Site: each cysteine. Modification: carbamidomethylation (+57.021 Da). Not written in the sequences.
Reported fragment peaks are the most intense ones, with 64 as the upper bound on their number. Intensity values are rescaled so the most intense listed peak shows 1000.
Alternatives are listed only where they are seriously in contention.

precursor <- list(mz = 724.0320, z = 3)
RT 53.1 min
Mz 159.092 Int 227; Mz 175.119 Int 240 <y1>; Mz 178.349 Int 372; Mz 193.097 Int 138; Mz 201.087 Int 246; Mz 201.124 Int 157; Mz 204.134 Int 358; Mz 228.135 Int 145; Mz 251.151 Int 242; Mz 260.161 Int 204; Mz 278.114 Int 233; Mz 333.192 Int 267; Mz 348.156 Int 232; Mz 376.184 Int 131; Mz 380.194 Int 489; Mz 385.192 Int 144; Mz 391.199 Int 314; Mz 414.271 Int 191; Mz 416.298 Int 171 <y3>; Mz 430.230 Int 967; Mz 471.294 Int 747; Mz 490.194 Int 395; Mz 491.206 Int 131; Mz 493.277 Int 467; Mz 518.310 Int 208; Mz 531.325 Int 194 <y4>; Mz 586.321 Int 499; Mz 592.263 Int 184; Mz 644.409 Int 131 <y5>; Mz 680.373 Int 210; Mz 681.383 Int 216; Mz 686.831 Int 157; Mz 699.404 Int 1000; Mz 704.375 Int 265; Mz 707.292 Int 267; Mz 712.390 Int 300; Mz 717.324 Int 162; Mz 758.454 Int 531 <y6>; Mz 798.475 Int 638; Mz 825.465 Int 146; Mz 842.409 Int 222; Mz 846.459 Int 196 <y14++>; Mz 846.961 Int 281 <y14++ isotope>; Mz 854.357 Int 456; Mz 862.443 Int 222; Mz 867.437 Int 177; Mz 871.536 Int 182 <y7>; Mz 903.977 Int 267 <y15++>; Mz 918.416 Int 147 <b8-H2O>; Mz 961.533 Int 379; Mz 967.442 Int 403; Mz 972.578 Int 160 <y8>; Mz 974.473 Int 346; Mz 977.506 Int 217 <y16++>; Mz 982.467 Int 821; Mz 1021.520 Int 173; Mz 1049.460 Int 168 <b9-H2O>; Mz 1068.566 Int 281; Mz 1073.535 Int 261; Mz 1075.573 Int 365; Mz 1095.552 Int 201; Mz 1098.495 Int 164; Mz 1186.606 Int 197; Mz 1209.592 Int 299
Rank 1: ESFDFRPGMMTINLDLKR (0.90)
Calculated monoisotopic mass: 2169.0711 Da
Precursor mass error: +1.4 ppm
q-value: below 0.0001
Precursor neutral mass: 2169.074 Da
Residues whose order the peaks leave open: E1-S2, F5-M10, L16-K17
Probably mixed in: IHELPGGYDINYVIDGPIGK [z=3] - y2 204.134, b2 251.151, b3 380.194, y4 414.271, y5 471.294, b4 493.277, y6 586.321, y7 699.404, b7 704.375, y8 798.475, b8 867.437, y9 961.533, b9 982.467, y10 1075.573, b10 1095.552, b11 1209.592

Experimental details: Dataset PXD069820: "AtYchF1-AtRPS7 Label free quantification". Organism(s): Arabidopsis thaliana. Experimental condition: material: whole seedlings; time: 11 days old. Protease for the digest: trypsin. Fragmentation was carried out by HCD, with Orbitrap Fusion Lumos as the instrument.